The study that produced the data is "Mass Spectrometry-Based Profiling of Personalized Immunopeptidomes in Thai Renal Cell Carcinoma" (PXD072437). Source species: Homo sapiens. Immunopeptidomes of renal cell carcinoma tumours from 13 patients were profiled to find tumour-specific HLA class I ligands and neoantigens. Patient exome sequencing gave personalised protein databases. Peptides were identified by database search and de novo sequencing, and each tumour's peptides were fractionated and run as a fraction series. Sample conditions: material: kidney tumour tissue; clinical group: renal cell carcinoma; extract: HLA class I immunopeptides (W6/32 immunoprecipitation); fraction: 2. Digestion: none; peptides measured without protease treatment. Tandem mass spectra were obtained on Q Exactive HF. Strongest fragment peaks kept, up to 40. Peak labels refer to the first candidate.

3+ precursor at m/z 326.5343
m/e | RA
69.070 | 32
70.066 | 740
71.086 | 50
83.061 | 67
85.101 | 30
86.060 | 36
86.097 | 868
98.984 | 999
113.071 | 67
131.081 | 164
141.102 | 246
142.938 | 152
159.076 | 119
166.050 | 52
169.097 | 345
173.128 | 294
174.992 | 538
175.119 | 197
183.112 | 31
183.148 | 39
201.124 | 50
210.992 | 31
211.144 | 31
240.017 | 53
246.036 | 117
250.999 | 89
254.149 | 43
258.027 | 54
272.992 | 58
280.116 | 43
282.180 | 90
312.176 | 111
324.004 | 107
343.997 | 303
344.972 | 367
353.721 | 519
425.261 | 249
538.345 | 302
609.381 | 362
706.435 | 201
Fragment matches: y1 +R 175.119, y2 +H 312.176, y3 +I 425.261, y4 +I 538.345, y5 +A 609.381, y6 +P 706.435, y6²⁺ 353.721, b2 +AS 159.076, b3-H2O 254.149, a2 131.081, PA-CO internal 141.102, PA internal 169.097, SL-CO internal 173.128, SL-H2O internal 183.112, LP-CO internal 183.148, SL internal 201.124, LP internal 211.144, LPA internal 282.180, P immonium 70.066, L/I immonium 86.097
Peptide matches:
1) ASLPAIIHR, probability 99%
Modified residues: none
Molecular formula: C44H76N14O11
Calculated mass: 976.5818 Da
Precursor mass error: -0.7 ppm
Explained intensity: 61%
Cleavages seen: 7 of 8
Protein: Type-1 angiotensin II receptor (AGTR1, P30556)
Protein positions: 159-167
Organism: Homo sapiens
Residues the ladder does not order: A1-S2